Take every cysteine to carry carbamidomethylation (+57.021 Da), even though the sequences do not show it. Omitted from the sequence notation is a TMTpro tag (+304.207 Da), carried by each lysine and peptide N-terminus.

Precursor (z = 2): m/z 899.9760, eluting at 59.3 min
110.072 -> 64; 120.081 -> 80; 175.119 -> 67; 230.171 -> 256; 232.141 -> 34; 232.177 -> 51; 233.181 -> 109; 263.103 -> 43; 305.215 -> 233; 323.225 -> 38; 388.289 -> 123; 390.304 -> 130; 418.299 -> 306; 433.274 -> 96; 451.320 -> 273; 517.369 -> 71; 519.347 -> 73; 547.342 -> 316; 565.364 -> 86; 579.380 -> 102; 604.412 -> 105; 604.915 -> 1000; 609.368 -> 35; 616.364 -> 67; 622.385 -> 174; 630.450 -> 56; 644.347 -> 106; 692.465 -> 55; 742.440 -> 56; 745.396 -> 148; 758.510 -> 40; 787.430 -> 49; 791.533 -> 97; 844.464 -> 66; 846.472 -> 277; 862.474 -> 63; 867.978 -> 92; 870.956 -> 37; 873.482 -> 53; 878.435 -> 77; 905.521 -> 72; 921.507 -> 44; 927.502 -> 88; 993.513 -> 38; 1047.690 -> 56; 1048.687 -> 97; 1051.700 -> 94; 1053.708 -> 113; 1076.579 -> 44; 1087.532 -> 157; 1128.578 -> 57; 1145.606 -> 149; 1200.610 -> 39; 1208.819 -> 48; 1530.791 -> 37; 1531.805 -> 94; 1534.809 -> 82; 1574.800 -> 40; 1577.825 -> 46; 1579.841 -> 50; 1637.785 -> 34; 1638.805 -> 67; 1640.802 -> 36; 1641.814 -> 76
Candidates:
1. QM[+15.9949]FAQMYQK | 0.85
Backbone bonds with an ion: 5 of 8; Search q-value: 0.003; Protein match: Annexin A7 (ANXA7, P20073); Precursor neutral mass: 1797.937 Da
Explained peaks:
ion	m/z
immonium F	120.08
intact tag	305.22
b1	433.27
y1	451.32
y2	579.38
y3	742.44
b5-CH4SO	862.47
parent-CH4SO 2+	867.98
y4	873.48
b6-CH4SO	993.51

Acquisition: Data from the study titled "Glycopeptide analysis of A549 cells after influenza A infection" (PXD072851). Experimental condition: organism: Homo sapiens; influenza A virus; strain: A549; material: cells; fraction: F13. Digestion was done with trypsin. Peptides were fragmented with HCD.